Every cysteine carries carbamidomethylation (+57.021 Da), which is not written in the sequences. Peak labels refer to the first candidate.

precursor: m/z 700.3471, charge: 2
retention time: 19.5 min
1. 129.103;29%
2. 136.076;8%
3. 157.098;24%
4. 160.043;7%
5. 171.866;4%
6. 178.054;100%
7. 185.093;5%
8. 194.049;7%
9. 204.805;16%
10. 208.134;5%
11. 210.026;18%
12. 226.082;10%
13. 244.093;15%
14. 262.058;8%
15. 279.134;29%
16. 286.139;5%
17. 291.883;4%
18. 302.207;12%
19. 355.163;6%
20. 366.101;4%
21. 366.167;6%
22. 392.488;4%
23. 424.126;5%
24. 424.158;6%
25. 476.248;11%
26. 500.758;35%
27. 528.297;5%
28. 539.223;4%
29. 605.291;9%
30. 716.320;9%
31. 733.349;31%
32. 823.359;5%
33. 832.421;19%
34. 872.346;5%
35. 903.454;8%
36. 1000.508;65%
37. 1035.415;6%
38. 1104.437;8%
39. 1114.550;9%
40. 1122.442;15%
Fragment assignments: a2+ = 129.10; b2+ = 157.10; EN-H2O internal = 226.08; EN internal = 244.09; b3+ = 286.14; y4+ = 476.25; y9++ = 500.76; y5+ = 605.29; y6-NH3+ = 716.32; y6+ = 733.35; y7+ = 832.42; y8+ = 903.45; y9+ = 1000.51; y10+ = 1114.55
Sequence: GVENPAVQESNQK - 99%
Elemental formula: C57H94N18O23 | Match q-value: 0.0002 | Source protein: Serine/threonine-protein kinase greatwall (MASTL, Q96GX5) | Location: 622-634 | Species: Homo sapiens | Observed mass: 1398.680 Da | Order not fixed by the main ion series: G1-V2, S10-K13

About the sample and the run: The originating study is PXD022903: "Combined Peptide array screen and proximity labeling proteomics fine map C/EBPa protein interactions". Species sampled: Homo sapiens. The study maps protein interactions of the transcription factor C/EBPα in myeloid cells, combining peptide array pulldowns (PRISMA) with BioID proximity labeling. In BioID, NB4 cells expressing doxycycline-inducible C/EBPα fused to the BirA* biotin ligase (isoforms p42, p30, and an arginine-to-leucine mutant of p30) are compared with cells expressing the ligase only or with non-induced cells. The sample: strain: NB4; material: cells; extract: neutravidin pulldown of biotinylated proteins; method: BioID, label-free DDA, Q Exactive HF-X. Protease used: trypsin. Frag. method: HCD.